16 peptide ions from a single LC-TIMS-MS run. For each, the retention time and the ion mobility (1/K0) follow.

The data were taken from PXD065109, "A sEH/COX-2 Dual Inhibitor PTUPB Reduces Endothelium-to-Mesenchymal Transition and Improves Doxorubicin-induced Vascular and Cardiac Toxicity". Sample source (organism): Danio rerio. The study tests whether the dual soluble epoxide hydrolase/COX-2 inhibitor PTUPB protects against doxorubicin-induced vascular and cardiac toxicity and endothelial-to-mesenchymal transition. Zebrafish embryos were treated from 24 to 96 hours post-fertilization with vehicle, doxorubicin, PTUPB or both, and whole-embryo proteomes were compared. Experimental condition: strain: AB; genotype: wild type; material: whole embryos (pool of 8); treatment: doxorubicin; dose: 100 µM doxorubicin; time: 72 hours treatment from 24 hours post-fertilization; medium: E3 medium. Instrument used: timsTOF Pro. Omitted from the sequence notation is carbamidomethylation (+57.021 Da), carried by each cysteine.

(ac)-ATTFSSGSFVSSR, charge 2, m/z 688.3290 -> 1/K0 1.003, RT 48.4 min
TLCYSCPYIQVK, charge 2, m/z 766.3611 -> 1/K0 1.025, RT 66.7 min
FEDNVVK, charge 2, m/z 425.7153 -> 1/K0 0.787, RT 24.5 min
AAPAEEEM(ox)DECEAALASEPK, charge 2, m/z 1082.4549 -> 1/K0 1.123, RT 54.4 min
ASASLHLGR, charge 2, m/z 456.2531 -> 1/K0 0.808, RT 24.6 min
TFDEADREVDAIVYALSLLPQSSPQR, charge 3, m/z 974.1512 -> 1/K0 0.982, RT 68.8 min
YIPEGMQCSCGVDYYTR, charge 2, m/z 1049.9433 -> 1/K0 1.137, RT 60.1 min
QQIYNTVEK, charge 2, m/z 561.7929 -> 1/K0 0.877, RT 24.7 min
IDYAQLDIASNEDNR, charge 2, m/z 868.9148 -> 1/K0 1.054, RT 60.3 min
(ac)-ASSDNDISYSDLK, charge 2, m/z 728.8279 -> 1/K0 0.975, RT 39.2 min
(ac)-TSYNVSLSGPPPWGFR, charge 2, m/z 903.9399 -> 1/K0 1.115, RT 65.2 min
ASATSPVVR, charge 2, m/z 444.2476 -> 1/K0 0.755, RT 21.2 min
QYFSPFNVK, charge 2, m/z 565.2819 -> 1/K0 0.831, RT 67.4 min
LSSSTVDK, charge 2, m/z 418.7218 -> 1/K0 0.737, RT 20.9 min
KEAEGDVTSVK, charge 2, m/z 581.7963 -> 1/K0 0.871, RT 18.9 min
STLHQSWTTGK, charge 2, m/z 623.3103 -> 1/K0 0.892, RT 23.8 min